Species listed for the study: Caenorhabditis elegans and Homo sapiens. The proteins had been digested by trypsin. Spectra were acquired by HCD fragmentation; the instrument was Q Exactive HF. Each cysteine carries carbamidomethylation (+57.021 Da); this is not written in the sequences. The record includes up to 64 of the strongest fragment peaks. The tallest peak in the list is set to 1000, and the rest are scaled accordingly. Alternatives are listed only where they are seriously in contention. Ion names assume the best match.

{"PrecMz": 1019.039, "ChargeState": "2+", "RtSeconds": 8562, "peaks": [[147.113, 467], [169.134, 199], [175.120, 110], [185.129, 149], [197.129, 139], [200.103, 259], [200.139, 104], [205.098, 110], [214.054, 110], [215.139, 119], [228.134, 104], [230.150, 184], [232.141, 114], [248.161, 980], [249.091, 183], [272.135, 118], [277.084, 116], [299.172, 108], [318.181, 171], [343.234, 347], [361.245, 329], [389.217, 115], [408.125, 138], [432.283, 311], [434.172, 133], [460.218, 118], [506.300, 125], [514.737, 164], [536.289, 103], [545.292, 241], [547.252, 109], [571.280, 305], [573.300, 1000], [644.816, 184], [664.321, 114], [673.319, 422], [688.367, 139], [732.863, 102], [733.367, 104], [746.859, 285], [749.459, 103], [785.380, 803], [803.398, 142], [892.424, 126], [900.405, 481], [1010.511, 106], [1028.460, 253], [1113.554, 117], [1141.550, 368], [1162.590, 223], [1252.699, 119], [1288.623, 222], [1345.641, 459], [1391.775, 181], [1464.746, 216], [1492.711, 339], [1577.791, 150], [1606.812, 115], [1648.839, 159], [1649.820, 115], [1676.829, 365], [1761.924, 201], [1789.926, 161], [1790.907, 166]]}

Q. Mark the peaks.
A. y1 +K at 147.11, y2 +T at 248.16, y3 +I at 361.25, y4 +A at 432.28, y7 +GFL at 749.46, y11 at 1252.70, b2 +RD at 272.14, b4 +TS at 460.22, b5 +L at 573.30, b7 +PN[+0.9840] at 785.38, b8 +D at 900.41, b9 +Q at 1028.46, b9^2+ at 514.74, b10 +L at 1141.55, b10^2+ at 571.28, b11 +F at 1288.62, b11^2+ at 644.82, b12 +G at 1345.64, b12^2+ at 673.32, b13 +F at 1492.71, b13^2+ at 746.86, b14^2+ +L at 803.40, b15 +A at 1676.83, b16 +I at 1789.93, y2-H2O at 230.15, y3-H2O at 343.23, b12-H2O^2+ at 664.32, a10 at 1113.55, a15 at 1648.84, a16 at 1761.92, internal LA at 185.13, internal IT-H2O at 197.13, internal FG at 205.10, internal IT at 215.14, internal LFG at 318.18, internal QLF at 389.22

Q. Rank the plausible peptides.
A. RDTSLPN[+0.9840]DQLFGFLAITK
Match probability: 99%
Lower-ranked matches: none